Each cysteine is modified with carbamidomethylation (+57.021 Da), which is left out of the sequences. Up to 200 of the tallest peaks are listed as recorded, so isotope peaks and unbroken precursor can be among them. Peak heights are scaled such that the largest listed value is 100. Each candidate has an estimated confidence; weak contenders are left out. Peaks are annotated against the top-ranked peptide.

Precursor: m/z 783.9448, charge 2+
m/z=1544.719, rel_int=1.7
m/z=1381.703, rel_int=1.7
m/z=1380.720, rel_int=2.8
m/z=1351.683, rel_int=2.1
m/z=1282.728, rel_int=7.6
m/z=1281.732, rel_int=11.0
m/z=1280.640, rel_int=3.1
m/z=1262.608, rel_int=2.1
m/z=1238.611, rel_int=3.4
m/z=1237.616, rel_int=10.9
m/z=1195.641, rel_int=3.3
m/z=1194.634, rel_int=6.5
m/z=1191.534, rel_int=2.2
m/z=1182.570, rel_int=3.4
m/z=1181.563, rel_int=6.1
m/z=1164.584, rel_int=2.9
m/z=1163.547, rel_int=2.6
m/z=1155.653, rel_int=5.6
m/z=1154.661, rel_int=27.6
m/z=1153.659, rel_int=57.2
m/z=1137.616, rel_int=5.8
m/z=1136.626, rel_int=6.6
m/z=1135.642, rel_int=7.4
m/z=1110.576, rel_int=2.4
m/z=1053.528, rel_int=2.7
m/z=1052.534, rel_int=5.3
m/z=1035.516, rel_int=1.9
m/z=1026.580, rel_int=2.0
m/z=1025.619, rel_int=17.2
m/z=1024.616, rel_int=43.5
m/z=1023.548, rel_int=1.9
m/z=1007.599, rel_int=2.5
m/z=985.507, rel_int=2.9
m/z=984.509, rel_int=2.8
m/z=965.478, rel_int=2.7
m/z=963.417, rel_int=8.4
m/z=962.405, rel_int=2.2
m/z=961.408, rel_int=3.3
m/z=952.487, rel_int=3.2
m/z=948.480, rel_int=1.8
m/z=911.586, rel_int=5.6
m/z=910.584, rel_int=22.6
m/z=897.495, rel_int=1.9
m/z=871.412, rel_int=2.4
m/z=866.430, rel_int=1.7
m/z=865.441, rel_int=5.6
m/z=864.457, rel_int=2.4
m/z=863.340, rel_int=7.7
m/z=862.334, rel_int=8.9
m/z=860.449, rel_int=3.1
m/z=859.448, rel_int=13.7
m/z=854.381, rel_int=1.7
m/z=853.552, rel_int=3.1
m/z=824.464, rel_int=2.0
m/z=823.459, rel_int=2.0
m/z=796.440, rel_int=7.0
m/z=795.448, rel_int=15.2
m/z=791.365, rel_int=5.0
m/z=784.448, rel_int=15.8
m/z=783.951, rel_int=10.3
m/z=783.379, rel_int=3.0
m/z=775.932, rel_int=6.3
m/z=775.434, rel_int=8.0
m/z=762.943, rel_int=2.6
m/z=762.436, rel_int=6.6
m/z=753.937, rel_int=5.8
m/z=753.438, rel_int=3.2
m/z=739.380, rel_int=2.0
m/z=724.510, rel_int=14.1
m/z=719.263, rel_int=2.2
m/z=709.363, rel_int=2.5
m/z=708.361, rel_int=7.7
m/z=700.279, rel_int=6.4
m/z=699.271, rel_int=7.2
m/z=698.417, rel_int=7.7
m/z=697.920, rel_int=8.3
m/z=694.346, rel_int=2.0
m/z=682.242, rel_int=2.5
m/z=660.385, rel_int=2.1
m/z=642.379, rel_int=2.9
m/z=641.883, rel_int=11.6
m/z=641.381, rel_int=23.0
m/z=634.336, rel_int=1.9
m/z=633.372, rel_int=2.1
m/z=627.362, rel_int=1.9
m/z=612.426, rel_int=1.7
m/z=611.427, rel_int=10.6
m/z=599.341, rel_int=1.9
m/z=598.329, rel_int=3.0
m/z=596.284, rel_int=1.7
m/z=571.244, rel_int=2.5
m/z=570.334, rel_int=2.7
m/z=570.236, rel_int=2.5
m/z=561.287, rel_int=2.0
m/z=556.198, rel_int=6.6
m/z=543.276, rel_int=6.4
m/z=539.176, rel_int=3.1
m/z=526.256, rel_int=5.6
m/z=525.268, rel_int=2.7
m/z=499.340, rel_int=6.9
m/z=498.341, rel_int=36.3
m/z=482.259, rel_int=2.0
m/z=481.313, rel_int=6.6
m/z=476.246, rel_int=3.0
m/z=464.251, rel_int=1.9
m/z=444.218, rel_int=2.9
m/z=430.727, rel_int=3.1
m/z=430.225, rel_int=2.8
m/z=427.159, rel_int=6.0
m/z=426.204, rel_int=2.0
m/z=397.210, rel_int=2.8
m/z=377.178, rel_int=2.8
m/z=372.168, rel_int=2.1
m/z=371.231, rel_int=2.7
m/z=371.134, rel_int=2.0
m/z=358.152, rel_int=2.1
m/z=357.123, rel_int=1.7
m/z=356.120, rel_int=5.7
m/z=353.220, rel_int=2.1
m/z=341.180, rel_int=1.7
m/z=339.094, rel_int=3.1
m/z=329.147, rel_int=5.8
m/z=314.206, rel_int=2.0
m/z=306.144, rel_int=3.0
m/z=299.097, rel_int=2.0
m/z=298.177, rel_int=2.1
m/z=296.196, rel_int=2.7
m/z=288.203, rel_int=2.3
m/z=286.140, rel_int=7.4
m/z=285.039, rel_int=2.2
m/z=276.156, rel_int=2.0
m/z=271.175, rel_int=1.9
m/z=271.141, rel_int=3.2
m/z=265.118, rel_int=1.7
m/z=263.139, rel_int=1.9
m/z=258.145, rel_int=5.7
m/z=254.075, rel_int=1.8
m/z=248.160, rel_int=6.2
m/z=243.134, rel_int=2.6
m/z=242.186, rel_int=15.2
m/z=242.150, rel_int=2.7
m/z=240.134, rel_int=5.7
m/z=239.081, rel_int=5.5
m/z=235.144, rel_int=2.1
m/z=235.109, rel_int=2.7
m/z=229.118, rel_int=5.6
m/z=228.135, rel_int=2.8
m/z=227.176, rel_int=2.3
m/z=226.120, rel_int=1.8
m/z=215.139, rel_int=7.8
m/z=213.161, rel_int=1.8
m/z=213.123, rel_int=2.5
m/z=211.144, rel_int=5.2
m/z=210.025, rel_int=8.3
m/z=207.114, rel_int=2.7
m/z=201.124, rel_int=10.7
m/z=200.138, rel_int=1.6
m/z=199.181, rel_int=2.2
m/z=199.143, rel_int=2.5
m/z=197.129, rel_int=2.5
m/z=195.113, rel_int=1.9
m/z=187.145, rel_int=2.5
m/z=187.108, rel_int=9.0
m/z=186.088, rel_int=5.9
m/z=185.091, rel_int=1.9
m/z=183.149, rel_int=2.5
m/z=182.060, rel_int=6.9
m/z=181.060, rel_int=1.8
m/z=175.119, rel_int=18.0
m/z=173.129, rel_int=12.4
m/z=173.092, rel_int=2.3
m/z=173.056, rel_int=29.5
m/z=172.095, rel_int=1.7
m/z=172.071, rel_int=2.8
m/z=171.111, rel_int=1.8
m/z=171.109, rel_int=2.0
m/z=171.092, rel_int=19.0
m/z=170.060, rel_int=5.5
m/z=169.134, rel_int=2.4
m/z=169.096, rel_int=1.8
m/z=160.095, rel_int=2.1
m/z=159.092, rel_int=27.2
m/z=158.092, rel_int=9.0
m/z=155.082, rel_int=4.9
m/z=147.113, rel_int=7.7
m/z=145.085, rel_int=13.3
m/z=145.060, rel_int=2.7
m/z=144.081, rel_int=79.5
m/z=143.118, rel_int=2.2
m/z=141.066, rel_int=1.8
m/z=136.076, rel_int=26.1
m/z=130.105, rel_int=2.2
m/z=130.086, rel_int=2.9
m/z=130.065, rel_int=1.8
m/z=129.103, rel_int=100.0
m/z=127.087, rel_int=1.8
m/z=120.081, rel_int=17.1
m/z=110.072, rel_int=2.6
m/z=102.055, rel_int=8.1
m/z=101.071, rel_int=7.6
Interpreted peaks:
175.119: y1
288.203: y2
498.341: y4
611.427: y5
724.510: y6
853.552: y7
1024.616: y9
1153.659: y10
641.381: y11^2
697.920: y12^2
173.056: b1
286.140: b2
543.276: b4
158.092: y1-NH3
271.175: y2-NH3
481.313: y4-NH3
1007.599: y9-NH3
1135.642: y10-H2O
1136.626: y10-NH3
397.210: b3-NH3
525.268: b4-H2O
526.256: b4-NH3
1052.534: b9-NH3
145.060: a1
258.145: a2
775.434: precursor-NH3^2
783.951: precursor^2
353.220: internal LKE-H2O
371.231: internal LKE
102.055: imm. E
499.340: y4 iso1
612.426: y5 iso1
641.883: y11^2 iso1
642.379: y11^2 iso2
698.417: y12^2 iso1
775.932: precursor-NH3^2 iso1
784.448: precursor^2 iso1
1025.619: y9 iso1
1053.528: b9-NH3 iso1
1154.661: y10 iso1
Proposed sequence: (+43.01)-ELKENGELLPILR - 0.99
Error: -1.7 ppm | Bond coverage: 10 of 12 | Source protein: Glutaredoxin-3 (GLRX3, O76003) | Protein's organism: Homo sapiens | Precursor neutral mass: 1565.875 Da | Order not fixed by the main ion series: N5-G6, P10-I11

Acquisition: The biological source of the sample is Homo sapiens. Conditions of this sample: material: liver tissue; method: LC-MS/MS, Q Exactive HF. Digestion protease: trypsin. Spectra were acquired by HCD fragmentation.